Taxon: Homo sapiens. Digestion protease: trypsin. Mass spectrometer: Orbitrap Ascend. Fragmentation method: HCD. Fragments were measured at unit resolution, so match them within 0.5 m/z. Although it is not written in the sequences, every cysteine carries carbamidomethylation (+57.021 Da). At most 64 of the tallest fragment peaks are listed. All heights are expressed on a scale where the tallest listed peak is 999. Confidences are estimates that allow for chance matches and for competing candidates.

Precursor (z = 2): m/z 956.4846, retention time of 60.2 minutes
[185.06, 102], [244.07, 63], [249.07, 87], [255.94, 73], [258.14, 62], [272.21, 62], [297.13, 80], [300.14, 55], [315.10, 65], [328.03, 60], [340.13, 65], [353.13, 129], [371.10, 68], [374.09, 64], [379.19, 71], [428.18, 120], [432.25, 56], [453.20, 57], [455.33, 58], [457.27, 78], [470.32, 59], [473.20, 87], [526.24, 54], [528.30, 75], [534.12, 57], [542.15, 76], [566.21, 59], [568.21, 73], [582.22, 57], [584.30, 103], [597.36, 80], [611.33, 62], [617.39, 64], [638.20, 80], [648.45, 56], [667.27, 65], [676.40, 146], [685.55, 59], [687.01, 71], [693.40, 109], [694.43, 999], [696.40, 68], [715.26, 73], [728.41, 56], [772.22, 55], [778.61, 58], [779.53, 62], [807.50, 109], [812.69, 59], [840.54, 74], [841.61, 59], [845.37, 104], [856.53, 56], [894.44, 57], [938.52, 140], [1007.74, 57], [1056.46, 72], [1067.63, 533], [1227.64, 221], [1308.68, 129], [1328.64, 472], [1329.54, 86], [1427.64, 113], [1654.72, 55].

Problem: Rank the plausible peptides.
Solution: VAEGQVTCPYLPPFPAR(+10.01)
Confidence: 0.99
Competing matches: none close

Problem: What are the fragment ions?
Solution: 185.06 y1; 272.21 a3; 300.14 b3; 340.13 b4-17; 353.13 y3; 457.27 a5; 566.21 b6-18; 584.30 b6; 597.36 y5; 667.27 b7-18; 676.40 y6-18; 694.43 y6; 778.61 y13(2+); 807.50 y7; 845.37 b8; 1067.63 y9; 1227.64 y10; 1328.64 y11; 1329.54 y11 iso1; 1427.64 y12

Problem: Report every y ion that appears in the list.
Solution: y1, y3, y5, y6, y7, y9, y10, y11, y12 and y13.

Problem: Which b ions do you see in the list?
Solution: b3, b6 and b8.

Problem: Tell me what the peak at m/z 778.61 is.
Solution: The peak at m/z 778.61 belongs to y13(2+), i.e. the last 13 residues (QVTCPYLPPFPAR), charge 2+.